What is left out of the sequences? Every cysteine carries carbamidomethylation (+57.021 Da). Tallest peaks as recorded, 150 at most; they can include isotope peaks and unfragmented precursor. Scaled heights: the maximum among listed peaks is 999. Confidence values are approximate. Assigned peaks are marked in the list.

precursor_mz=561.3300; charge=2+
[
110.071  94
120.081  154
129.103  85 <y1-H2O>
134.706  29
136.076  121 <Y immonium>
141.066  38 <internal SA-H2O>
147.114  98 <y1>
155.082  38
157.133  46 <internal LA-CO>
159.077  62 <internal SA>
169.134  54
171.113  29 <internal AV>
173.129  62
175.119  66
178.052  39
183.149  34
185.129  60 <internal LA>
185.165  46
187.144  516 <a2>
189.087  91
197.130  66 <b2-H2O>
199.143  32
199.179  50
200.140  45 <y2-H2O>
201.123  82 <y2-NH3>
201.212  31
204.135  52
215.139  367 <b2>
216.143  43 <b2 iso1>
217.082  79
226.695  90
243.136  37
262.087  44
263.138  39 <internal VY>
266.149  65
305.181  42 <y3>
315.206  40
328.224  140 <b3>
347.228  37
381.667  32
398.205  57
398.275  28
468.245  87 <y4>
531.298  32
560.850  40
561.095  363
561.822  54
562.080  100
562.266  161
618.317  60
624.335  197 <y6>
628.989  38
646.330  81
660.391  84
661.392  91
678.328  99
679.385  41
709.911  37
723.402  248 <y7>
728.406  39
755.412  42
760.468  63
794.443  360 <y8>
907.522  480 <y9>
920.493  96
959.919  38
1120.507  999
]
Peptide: TLLAVGVYSAK
Match confidence: 99%
Elemental formula: C52H88N12O15 | Calculated mass: 1120.6492 Da | Matched intensity: 45% | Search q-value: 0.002 | Observed mass: 1120.645 Da | Cleavage: one end was not made by the enzyme | Order not fixed by the main ion series: T1-L2, G6-V7, S9-A10

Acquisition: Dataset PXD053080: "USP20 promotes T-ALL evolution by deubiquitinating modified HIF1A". Sample source (organism): Homo sapiens. The sample: material: cell lysate immunoprecipitate; genotype: USP20-Flag overexpression; treatment: control IgG pull-down. The peptides result from digestion with trypsin. The instrument used was Orbitrap Exploris 480. Charge deconvolution was applied to those fragments whose charge was readable.